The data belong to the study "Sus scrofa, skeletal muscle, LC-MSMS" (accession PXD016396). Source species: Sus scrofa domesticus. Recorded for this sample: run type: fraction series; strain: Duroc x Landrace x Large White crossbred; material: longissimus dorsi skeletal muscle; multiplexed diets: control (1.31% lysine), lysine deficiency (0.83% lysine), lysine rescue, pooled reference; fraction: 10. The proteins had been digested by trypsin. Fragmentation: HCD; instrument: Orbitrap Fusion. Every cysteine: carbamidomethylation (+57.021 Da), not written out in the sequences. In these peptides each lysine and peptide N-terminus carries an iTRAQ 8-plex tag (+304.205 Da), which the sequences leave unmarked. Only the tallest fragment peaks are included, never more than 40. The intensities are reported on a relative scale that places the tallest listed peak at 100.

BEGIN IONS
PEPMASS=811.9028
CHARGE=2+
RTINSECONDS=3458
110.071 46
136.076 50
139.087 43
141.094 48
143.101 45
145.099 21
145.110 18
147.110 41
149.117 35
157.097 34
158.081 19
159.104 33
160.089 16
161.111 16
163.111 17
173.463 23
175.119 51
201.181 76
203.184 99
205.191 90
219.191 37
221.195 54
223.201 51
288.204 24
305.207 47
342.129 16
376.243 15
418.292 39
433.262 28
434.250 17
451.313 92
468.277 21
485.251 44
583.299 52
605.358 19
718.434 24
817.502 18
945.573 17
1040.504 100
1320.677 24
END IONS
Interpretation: YDPTIEDFYR, 0.90
Mods: only the fixed ones
Calculated monoisotopic mass: 1621.7931 Da
Precursor error: -1.3 ppm
Share of listed intensity explained: 20%
Cleavages seen: 4 of 9
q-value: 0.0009
Stretches of unproven order: P3-D7, F8-Y9
Annotated peaks: 136.08 immonium Y, 175.12 y1+, 468.28 b1+, 485.25 y3+, 583.30 b2+, 1040.50 y8+